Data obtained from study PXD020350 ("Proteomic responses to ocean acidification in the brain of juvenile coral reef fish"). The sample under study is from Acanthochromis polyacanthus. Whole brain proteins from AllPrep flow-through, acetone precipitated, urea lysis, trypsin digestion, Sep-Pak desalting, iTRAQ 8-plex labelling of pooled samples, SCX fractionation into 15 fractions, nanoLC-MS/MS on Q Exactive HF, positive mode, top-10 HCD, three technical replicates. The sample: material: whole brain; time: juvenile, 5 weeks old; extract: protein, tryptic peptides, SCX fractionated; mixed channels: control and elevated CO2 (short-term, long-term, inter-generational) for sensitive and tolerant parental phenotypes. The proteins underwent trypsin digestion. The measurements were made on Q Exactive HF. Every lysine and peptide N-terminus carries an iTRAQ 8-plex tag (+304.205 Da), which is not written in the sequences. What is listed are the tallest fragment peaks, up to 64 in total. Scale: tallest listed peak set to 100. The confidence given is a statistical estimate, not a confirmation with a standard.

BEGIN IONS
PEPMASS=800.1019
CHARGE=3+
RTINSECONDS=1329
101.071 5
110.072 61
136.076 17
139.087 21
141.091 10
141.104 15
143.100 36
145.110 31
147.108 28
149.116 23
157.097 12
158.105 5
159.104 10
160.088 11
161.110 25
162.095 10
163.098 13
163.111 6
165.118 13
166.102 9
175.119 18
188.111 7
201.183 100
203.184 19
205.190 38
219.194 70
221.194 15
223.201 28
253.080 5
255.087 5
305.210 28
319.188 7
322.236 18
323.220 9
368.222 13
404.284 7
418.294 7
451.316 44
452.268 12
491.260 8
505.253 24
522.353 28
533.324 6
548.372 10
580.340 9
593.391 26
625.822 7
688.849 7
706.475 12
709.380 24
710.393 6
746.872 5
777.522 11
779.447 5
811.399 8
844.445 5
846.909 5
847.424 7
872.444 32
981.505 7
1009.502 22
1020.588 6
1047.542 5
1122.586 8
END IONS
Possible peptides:
* FQEYHIQQNEALAAK (99%)
Modifications: only the fixed ones
Formula: C94[13C]14H168N28[15N]2O31
Error: -2.6 ppm
Backbone bonds with an ion: 13 of 14
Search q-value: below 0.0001
Protein match: Mitochondrial import inner membrane translocase subunit (A0A3Q1FFH8)
Residues: 67-81
Taxon: Acanthochromis polyacanthus
Order not fixed by the main ion series: F1-Q2
Annotated peaks:
451.316,y1
522.353,y2
593.391,y3
706.475,y4
1020.588,y7
580.340,b2
709.380,b3
872.444,b4
1009.502,b5
505.253,b5(2+)
1122.586,b6
625.822,b7(2+)
746.872,b9(2+)
811.399,b10(2+)
846.909,b11(2+)
844.445,a4
981.505,a5
101.071,immonium Q
110.072,immonium H
136.076,immonium Y
305.210,cleaved tag